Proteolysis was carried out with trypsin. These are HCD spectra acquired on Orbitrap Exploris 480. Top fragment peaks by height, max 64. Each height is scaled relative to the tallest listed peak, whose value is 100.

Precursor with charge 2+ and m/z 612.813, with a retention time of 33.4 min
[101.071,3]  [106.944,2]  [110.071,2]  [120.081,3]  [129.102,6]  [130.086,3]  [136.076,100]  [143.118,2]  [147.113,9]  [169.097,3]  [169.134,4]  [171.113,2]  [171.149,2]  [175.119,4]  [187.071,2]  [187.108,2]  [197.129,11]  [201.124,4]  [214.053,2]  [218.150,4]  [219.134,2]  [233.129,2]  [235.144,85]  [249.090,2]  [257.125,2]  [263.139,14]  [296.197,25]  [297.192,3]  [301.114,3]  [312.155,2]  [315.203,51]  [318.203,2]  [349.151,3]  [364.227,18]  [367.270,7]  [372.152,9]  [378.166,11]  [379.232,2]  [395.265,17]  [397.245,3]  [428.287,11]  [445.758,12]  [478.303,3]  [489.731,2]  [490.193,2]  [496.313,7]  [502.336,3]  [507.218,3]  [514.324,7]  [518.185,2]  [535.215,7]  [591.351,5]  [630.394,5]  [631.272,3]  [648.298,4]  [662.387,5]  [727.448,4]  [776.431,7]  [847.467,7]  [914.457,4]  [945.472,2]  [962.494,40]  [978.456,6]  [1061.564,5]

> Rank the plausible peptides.
YVDANAYLPAK (confidence 99%)

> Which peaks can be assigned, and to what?
imm Y at 136.076; a2 at 235.144; y3 at 315.203; y9 at 962.494; b2 at 263.139; y4 at 428.287; b3 at 378.166; y1 at 147.113; int DANA at 372.152; y7 at 776.431; y8 at 847.467; y1-H2O at 129.102; y10 at 1061.564; y5 at 591.351; y6 at 662.387; y2 at 218.150; y2-NH3 at 201.124; int NAY at 349.151; int PA at 169.097; int DAN at 301.114; y1-NH3 at 130.086; y3-H2O at 297.192; y9-NH3 at 945.472; int DA at 187.071; int ANA at 257.125

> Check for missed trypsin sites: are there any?
No.